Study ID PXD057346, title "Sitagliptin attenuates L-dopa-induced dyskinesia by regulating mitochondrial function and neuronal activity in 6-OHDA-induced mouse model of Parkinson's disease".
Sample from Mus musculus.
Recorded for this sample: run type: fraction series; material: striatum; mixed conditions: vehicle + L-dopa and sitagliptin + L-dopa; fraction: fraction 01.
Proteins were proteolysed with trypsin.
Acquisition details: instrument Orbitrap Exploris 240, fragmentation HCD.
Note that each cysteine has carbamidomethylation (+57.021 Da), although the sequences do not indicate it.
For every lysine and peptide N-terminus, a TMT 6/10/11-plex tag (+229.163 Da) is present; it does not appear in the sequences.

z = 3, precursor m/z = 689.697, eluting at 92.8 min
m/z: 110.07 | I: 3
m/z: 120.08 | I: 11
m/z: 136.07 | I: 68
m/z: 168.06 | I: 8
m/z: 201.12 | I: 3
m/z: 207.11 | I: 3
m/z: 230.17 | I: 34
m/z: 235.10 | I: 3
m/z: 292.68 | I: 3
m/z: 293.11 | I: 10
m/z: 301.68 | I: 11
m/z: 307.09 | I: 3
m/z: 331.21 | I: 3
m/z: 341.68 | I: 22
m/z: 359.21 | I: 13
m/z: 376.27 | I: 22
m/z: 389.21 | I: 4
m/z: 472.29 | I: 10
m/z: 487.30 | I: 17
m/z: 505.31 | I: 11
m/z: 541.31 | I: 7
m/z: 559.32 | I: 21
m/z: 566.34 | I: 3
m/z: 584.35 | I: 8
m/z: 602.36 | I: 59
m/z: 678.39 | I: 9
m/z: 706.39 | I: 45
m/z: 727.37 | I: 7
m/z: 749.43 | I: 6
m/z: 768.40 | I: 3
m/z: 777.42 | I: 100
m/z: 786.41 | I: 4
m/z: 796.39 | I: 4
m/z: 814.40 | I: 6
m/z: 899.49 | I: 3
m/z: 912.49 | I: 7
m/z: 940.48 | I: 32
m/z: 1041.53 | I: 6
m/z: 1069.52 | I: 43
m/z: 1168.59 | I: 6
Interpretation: EISFAYEVLSN(-nh3)PEK (0.75)
Fragment matches: 376.27 -> y1, 505.31 -> y2, 602.36 -> y3, 301.68 -> y3++, 786.41 -> y5, 899.49 -> y6, 359.21 -> b1, 472.29 -> b2, 559.32 -> b3, 706.39 -> b4, 777.42 -> b5, 940.48 -> b6, 1069.52 -> b7, 1168.59 -> b8, 487.30 -> y2-H2O, 584.35 -> y3-H2O, 292.68 -> y3-H2O++, 341.68 -> y4-NH3++, 768.40 -> y5-H2O, 541.31 -> b3-H2O, 331.21 -> a1, 678.39 -> a4, 749.43 -> a5, 912.49 -> a6, 1041.53 -> a7, 201.12 -> int. IS, 207.11 -> int. SF-CO, 235.10 -> int. SF, 293.11 -> int. YE, 120.08 -> imm(F), 136.07 -> imm(Y), 230.17 -> intact tag